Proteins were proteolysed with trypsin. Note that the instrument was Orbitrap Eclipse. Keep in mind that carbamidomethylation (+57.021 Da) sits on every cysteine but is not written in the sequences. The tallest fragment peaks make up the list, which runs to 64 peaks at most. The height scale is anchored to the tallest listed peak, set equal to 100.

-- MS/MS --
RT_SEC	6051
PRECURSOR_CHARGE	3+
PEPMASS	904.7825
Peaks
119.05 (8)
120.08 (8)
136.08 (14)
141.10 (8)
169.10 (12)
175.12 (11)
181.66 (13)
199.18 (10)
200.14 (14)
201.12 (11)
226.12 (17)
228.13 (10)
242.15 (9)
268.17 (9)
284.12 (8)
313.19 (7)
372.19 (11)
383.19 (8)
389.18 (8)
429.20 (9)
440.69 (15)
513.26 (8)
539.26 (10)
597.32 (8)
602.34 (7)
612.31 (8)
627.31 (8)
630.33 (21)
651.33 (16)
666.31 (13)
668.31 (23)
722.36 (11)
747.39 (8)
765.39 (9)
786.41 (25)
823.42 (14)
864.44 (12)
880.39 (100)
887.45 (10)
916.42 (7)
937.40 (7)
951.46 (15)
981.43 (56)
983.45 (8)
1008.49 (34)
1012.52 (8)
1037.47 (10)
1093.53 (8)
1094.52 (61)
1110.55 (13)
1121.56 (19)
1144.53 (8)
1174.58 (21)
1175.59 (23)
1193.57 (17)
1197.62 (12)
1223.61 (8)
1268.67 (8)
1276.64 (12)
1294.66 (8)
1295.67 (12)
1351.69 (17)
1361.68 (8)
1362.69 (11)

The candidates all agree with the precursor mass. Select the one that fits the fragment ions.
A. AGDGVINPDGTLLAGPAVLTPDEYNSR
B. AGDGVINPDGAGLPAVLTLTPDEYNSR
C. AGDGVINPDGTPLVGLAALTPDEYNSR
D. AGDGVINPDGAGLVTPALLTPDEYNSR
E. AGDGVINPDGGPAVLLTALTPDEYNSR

Option A: AGDGVINPDGTLLAGPAVLTPDEYNSR. Matched b and y ions by option: 15 for A, 9 for B, 9 for C, 9 for D and 9 for E.

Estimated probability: 0.90
What each peak is: 880.39 is y7, 1094.52 is y9, 981.43 is y8, 668.31 is y5, 1175.59 is y10-H2O, 1351.69 is b15, 226.12 is int. AGP, 1193.57 is y10, 440.69 is y7 2+, 136.08 is immonium Y, 200.14 is int. IN-CO, 1110.55 is b12, 1197.62 is y23-H2O 2+, 169.10 is int. PA, 1276.64 is b14-H2O, 175.12 is y1, 228.13 is int. IN, 539.26 is y4, 268.17 is int. PAV, 242.15 is int. LAG, 141.10 is int. PA-CO, 513.26 is b6, 1093.53 is b12-NH3, 1361.68 is y12, 1294.66 is b14, 627.31 is b7, 1223.61 is b13